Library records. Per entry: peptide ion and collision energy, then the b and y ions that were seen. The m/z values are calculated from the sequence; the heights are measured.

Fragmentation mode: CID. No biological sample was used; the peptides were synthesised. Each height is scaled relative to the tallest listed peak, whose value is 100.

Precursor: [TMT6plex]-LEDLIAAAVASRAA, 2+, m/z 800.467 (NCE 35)
343.254 10 b1
404.225 2 y4
472.297 16 b2
475.262 5 y5
564.822 2 y12²⁺
574.331 6 y6
587.324 100 b3
629.344 2 y13²⁺
645.368 11 y7
700.408 45 b4
716.405 18 y8
720.425 63 b12²⁺
755.943 67 b13²⁺
787.442 26 y9
813.492 19 b5
884.529 20 b6
900.526 19 y10
955.566 15 b7
1013.610 73 y11
1026.603 18 b8
1125.672 9 b9
1128.637 17 y12
1196.709 6 b10
1257.680 17 y13
1283.741 2 b11

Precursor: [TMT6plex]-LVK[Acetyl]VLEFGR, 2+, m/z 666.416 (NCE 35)
232.140 2 y2
343.254 36 b1
356.252 3 b4²⁺
379.209 71 y3
412.794 3 b5²⁺
442.323 23 b2
477.315 1 b6²⁺
495.293 1 y8²⁺
508.251 13 y4
579.360 2 b8²⁺
612.428 43 b3
621.336 22 y5
711.497 54 b4
720.404 26 y6
824.581 35 b5
890.509 41 y7
953.623 100 b6
989.578 63 y8
1100.692 9 b7
1157.713 10 b8

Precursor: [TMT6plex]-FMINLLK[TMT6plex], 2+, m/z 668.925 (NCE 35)
358.747 3 y4²⁺
376.276 72 y1
377.239 64 b1
489.360 61 y2
508.279 84 b2
602.444 37 y3
621.363 60 b3
716.487 100 y4
735.406 60 b4
829.571 75 y5
848.490 70 b5
960.611 87 y6
961.574 64 b6

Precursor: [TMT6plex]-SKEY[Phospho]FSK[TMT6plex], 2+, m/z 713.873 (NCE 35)
376.276 58 y1
409.188 2 b4²⁺
427.207 6 y4²⁺
445.297 84 b2
463.308 29 y2
482.723 1 b5²⁺
491.728 5 y5²⁺
526.239 6 b6²⁺
555.775 4 y6²⁺
574.340 61 b3
610.376 36 y3
817.369 18 b4
853.406 55 y4
964.438 100 b5
982.448 32 y5
1051.470 18 b6
1110.543 2 y6

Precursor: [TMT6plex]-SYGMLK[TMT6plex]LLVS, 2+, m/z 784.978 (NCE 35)
317.202 2 b1
480.266 2 b2
537.287 2 b3
569.838 25 b6²⁺
626.880 57 y9²⁺
668.328 7 b4
682.922 82 b8²⁺
732.457 100 b9²⁺
901.628 3 y6
1032.669 1 y7
1089.690 4 y8
1252.754 3 y9